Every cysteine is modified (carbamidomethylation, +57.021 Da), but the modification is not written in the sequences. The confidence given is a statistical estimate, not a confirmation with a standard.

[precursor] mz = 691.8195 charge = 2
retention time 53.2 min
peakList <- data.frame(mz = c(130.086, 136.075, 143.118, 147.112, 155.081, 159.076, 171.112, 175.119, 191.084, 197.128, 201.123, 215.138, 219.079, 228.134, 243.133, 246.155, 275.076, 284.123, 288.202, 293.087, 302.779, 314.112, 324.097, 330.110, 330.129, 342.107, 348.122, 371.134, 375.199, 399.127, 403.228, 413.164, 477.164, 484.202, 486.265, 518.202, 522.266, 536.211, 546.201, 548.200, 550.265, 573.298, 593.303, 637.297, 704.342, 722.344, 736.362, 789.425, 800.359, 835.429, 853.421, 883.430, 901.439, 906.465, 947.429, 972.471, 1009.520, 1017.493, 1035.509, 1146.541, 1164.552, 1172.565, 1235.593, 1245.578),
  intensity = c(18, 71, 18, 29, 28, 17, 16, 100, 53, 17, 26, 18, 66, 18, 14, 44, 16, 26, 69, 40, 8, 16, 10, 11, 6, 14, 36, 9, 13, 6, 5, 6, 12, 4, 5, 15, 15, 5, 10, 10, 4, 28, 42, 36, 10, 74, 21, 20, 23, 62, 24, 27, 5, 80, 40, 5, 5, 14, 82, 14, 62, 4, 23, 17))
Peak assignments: 175.119 [y1], 246.155 [y2], 375.199 [y3], 522.266 [y4], 593.303 [y5], 722.344 [y6], 835.429 [y7], 906.465 [y8], 1035.509 [y9], 1164.552 [y10], 1235.593 [y11], 219.079 [b2], 348.122 [b3], 477.164 [b4], 548.200 [b5], 1017.493 [y9-H2O], 1146.541 [y10-H2O], 155.081 [b2-CH4SO], 284.123 [b3-CH4SO], 330.110 [b3-H2O], 413.164 [b4-CH4SO], 484.202 [b5-CH4SO], 191.084 [a2], 215.138 [int. IE-CO], 243.133 [int. IE], 330.129 [int. AEE]
Best candidate: M[+15.9949]AEEAIEAFEAR, probability 99%
Precursor mass error: +4.4 ppm
Matched intensity: 56%
Cleavages seen: 11 of 11

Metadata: Conditions of this sample: organism: Homo sapiens (ancient); material: dental calculus; extract: demineralized, SP3 protein extraction. Digestion of the proteins employed trypsin. The instrument in this experiment was Q Exactive.